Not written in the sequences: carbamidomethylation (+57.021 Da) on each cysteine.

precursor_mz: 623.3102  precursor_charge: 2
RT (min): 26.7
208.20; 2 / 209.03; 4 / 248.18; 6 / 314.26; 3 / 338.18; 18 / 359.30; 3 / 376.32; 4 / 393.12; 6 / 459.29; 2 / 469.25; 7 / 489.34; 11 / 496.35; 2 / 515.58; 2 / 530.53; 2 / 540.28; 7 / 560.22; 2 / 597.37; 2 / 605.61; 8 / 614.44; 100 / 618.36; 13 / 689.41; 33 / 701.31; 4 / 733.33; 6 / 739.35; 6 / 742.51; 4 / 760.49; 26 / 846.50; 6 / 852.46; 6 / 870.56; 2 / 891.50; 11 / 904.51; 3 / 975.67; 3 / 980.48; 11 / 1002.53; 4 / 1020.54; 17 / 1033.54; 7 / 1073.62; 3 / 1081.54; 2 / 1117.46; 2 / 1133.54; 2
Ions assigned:
  208.20 b2-H2O
  209.03 b2-NH3
  248.18 y2
  338.18 b3-NH3
  359.30 y3-NH3
  376.32 y3
  469.25 b4-NH3
  489.34 y4
  540.28 b5-NH3
  614.44 precursor-H2O²⁺
  618.36 y5
  689.41 y6
  739.35 b7-H2O
  742.51 y7-H2O
  760.49 y7
  852.46 b8-H2O
  870.56 b8
  891.50 y8
  980.48 b9-H2O
  1002.53 y9-H2O
  1020.54 y9
  1081.54 b10-H2O
  1117.46 y10
Candidate: QPEMAAELQTK [99%]
Mods: none
Monoisotopic mass: 1244.6071 Da
Backbone bonds with an ion: 9 of 10
Observed mass: 1244.606 Da
Order not shown by the fragments: T10-K11

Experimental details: Sample details: run type: fraction series; organism: Candidatus Nanohaloarchaeum antarcticus with Halorubrum lacusprofundi (enrichment co-culture); material: cells (whole cell protein extract); extract: SDS-PAGE gel slice, in-gel trypsin digest; fraction: gel slice below 52 kDa. Digestion: trypsin. The spectra were recorded on Orbitrap Fusion Lumos. Low-resolution MS/MS; allow 0.5 m/z on fragment masses.